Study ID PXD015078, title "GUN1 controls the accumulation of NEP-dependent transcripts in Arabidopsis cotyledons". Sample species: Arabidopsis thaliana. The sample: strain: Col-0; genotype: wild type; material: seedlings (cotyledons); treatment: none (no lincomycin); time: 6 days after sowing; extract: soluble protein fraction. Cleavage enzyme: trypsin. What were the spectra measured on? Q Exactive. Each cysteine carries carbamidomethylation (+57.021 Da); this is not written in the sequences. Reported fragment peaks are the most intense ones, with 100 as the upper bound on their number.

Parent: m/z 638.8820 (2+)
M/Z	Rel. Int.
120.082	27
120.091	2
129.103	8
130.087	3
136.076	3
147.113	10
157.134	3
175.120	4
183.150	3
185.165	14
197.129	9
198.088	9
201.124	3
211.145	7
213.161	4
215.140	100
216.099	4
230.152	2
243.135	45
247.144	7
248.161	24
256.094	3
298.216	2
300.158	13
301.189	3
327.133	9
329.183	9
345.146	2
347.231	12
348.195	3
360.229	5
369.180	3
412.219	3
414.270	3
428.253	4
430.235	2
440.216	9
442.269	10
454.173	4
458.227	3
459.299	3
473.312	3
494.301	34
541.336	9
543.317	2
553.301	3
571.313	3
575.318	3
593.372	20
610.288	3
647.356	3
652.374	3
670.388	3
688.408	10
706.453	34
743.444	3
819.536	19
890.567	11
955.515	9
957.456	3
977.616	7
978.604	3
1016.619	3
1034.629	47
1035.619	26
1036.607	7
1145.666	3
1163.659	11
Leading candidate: LEGSAILVFVTK
Conf.: 0.99
Error: +4.4 ppm
Explained intensity: 77%
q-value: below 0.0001
Observed mass: 1275.749 Da
Annotated peaks: 215.14 -> a2, 1034.63 -> y10, 243.14 -> b2, 494.30 -> y4, 706.45 -> y6, 120.08 -> F immonium, 248.16 -> y2, 593.37 -> y5, 819.54 -> y7, 185.17 -> int. LV-CO, 300.16 -> b3, 347.23 -> y3, 890.57 -> y8, 1163.66 -> y11, 147.11 -> y1, 440.22 -> b5-H2O, 329.18 -> int. GSAI, 198.09 -> int. GSA-H2O, 129.10 -> y1-H2O, 247.14 -> int. VF, 977.62 -> y9, 360.23 -> int. LVF, 213.16 -> int. LV, 216.10 -> int. GSA, 458.23 -> b5, 1145.67 -> y11-H2O, 553.30 -> b6-H2O, 369.18 -> b4-H2O, 571.31 -> b6, 473.31 -> int. ILVF, 348.20 -> int. FVT, 130.09 -> y1-NH3, 459.30 -> int. LVFV, 201.12 -> int. VT, 1016.62 -> y10-H2O, 230.15 -> y2-H2O, 543.32 -> a6, 298.22 -> int. AIL, 430.24 -> a5